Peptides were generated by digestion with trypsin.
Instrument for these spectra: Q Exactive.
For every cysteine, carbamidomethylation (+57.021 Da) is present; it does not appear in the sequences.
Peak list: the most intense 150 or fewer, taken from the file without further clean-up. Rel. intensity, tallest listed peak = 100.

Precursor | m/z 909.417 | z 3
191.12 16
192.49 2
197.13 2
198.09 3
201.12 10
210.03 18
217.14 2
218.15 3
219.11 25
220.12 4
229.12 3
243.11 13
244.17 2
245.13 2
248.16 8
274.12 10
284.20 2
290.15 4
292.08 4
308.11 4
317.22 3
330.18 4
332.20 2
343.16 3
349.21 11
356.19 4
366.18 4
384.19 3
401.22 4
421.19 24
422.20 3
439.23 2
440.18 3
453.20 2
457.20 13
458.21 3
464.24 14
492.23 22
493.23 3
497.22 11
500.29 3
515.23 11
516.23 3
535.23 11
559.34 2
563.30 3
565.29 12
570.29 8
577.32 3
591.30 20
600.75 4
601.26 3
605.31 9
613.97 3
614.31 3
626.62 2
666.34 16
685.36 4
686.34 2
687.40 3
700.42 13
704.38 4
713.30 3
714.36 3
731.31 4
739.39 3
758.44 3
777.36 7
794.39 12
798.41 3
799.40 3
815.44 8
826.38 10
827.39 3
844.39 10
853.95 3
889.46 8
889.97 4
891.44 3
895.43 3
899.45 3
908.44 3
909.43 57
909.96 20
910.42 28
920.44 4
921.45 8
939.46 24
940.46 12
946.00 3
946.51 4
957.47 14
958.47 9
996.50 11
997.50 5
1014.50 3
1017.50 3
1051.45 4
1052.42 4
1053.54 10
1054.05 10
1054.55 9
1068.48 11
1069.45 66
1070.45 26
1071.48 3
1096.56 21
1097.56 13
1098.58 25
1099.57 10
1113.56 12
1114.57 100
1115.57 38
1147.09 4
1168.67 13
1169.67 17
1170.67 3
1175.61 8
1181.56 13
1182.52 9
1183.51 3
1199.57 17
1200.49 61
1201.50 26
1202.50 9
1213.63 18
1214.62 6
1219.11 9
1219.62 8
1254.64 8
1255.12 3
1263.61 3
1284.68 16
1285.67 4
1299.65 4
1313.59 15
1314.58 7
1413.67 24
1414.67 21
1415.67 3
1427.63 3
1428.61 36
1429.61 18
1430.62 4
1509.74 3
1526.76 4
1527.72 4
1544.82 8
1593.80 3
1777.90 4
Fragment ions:
b3-H2O: 198.09
internal DL-CO: 201.12
internal DL: 229.12
internal GGQ: 243.11
y2: 248.16
internal LLG: 284.20
internal MC: 292.08
internal QVD: 343.16
y3: 349.21
a5: 356.19
b5-H2O: 366.18
b5: 384.19
y4: 464.24
b6-H2O: 497.22
b6: 515.23
y9²⁺: 535.23
y5: 565.29
y10²⁺: 600.75
y10²⁺ iso1: 601.26
y6: 666.34
b8-H2O: 713.30
b8: 731.31
y7-NH3: 777.36
y7: 794.39
b9-H2O: 826.38
b9: 844.39
b10-H2O: 939.46
b10-H2O iso1: 940.46
b10: 957.47
b10 iso1: 958.47
b11-H2O: 996.50
b11-H2O iso1: 997.50
b11: 1014.50
y9-H2O: 1051.45
y9-NH3: 1052.42
y9: 1069.45
y9 iso1: 1070.45
b13-H2O: 1181.56
b13: 1199.57
y10: 1200.49
y10 iso1: 1201.50
y10 iso2: 1202.50
y11: 1313.59
y11 iso1: 1314.58
b15: 1413.67
b15 iso1: 1414.67
b15 iso2: 1415.67
y12: 1428.61
y12 iso1: 1429.61
y12 iso2: 1430.62
b16-NH3: 1509.74
b16: 1526.76
Rank 1: GTGPAMTDLLGGQVDIMCDQTTN[Deamidated]TTK (confidence 0.99)
Chemical formula: C110H184N30O44S3; Theoretical neutral mass: 2725.2245 Da; Matched intensity: 42%; Bonds covered: 17 of 25; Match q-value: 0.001; Precursor neutral mass: 2725.229 Da